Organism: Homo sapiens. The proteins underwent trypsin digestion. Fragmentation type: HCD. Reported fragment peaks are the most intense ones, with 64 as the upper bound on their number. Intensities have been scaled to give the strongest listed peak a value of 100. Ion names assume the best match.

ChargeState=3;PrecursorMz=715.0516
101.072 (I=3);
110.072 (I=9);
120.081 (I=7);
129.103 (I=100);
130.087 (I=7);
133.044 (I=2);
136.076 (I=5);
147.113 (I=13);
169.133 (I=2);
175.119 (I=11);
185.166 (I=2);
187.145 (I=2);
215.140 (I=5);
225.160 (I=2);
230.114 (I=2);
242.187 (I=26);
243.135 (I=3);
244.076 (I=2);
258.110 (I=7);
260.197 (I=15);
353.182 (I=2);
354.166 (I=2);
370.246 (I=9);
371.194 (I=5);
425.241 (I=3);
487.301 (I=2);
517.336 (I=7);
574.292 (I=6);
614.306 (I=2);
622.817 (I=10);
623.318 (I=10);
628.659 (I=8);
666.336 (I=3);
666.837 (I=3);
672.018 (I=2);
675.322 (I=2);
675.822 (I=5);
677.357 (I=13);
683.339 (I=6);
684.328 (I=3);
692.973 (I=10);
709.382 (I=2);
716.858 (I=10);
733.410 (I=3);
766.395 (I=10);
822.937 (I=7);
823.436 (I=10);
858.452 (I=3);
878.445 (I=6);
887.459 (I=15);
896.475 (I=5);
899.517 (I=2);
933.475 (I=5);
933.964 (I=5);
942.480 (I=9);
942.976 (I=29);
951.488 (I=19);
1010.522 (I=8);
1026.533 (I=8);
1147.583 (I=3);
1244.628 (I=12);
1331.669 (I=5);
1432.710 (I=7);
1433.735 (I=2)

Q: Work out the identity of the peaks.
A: y1 (147.113), y2 (260.197), y4 (517.336), y6 (733.410), y7 (896.475), y8 (1010.522), y9 (1147.583), y9(2+) (574.292), y10 (1244.628), y10(2+) (622.817), y11 (1331.669), y11(2+) (666.336), y12 (1432.710), y12(2+) (716.858), y13(2+) (766.395), y14(2+) (822.937), y15(2+) (887.459), y16(2+) (951.488), y17(3+) (677.357), b2 (242.187), b3 (370.246), b8 (899.517), b16(2+) (942.480), y1-H2O (129.103), y1-NH3 (130.087), y10-NH3(2+) (614.306), y16-NH3(2+) (942.976), b2-NH3 (225.160), b16-H2O(2+) (933.475), b16-NH3(2+) (933.964), prec-NH3(3+) (709.382), internal EL-CO (215.140), internal QE-CO (230.114), internal EL (243.135), internal QE (258.110), internal QEL-H2O (353.182), internal QEL (371.194), Q immonium (101.072), H immonium (110.072), Y immonium (136.076), y10(2+)+i (623.318), y11(2+)+i (666.837), y14(2+)+i (823.436)

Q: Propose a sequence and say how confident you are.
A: LKQELVTSPHNYTDKELK
Confidence: 0.99
Next best: none close